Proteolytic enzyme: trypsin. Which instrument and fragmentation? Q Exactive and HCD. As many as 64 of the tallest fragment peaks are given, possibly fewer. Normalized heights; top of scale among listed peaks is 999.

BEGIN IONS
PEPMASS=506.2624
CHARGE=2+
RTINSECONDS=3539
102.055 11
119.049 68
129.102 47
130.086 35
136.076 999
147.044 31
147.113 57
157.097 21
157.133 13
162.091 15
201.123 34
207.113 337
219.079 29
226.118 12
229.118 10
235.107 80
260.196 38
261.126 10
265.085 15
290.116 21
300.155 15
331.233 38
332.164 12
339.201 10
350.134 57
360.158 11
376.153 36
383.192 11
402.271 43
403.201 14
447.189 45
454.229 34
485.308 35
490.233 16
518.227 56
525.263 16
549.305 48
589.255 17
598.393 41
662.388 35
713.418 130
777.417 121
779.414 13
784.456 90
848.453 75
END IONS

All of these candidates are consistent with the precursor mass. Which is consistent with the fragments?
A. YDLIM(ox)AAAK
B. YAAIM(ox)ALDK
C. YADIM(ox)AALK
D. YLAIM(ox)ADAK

C
Series b and y, matched ions: 2 for A, 4 for B, 10 for C and 2 for D.

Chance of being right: 99%
Assignments: y1-H2O at 129.102 | y1-NH3 at 130.086 | imm(Y) at 136.076 | y1 at 147.113 | internal DI-CO at 201.123 | a2 at 207.113 | internal M(ox)A at 219.079 | internal DI at 229.118 | b2 at 235.107 | y2 at 260.196 | internal IM(ox) at 261.126 | internal M(ox)AA at 290.116 | internal ADI at 300.155 | y3 at 331.233 | internal IM(ox)A at 332.164 | b3 at 350.134 | internal DIM(ox) at 376.153 | y4 at 402.271 | internal IM(ox)AA at 403.201 | internal ADIM(ox) at 447.189 | y5-CH4SO at 485.308 | y5 at 549.305 | y6-CH4SO at 598.393 | y6 at 662.388 | y7-CH4SO at 713.418 | y7 at 777.417 | y8-CH4SO at 784.456 | y8 at 848.453